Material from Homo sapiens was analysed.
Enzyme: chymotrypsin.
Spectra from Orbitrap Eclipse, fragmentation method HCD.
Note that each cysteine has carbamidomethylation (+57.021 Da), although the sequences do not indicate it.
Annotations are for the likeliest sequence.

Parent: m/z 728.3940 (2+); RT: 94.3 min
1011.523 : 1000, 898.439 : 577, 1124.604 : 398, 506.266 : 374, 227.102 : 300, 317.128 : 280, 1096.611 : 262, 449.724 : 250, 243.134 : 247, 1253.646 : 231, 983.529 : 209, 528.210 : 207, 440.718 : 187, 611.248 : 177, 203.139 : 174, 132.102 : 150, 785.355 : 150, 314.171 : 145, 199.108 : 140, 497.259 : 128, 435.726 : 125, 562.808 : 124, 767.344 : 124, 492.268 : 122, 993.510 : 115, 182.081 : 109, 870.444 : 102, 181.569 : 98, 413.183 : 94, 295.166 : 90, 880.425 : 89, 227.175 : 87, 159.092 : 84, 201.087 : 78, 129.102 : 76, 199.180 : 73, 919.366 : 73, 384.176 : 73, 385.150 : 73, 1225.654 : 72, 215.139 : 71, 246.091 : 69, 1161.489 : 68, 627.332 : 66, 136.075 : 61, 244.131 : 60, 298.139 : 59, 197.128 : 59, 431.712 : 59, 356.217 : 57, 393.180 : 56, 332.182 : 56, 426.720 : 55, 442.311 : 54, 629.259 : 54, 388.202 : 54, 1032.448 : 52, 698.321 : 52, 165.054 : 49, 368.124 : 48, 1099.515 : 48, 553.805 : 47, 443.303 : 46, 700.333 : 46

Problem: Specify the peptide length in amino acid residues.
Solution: Number of residues: 15.

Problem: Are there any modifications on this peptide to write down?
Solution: No modification to report.

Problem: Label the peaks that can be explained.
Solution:
132.10,y1
199.18,internal LL-CO
201.09,internal EA
203.14,y2
215.14,internal IE-CO
227.18,internal LL
243.13,internal IE
314.17,y3-H2O
332.18,y3
356.22,internal LIE
384.18,b9-H2O 2+
393.18,b9 2+
440.72,b10-H2O 2+
449.72,b10 2+
497.26,b11-H2O 2+
506.27,b11 2+
553.81,b12-H2O 2+
562.81,b12 2+
627.33,b13 2+
698.32,b8
767.34,b9-H2O
785.36,b9
870.44,a10
880.43,b10-H2O
898.44,b10
983.53,a11
993.51,b11-H2O
1011.52,b11
1096.61,a12
1124.60,b12
1225.65,a13
1253.65,b13

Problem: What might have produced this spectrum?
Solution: EGRGPGGSSLLIEAL
Probability: 99%
Close rivals: none found

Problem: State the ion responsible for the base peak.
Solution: The annotation at m/z 1011.523 is b11, which stands for the first 11 residues (EGRGPGGSSLL), charge 1+.

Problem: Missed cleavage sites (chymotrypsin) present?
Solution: The missed-cleavage count is 2, with no cut after L10 and L11.

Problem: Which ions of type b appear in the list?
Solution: b8, b9, b10, b11, b12 and b13.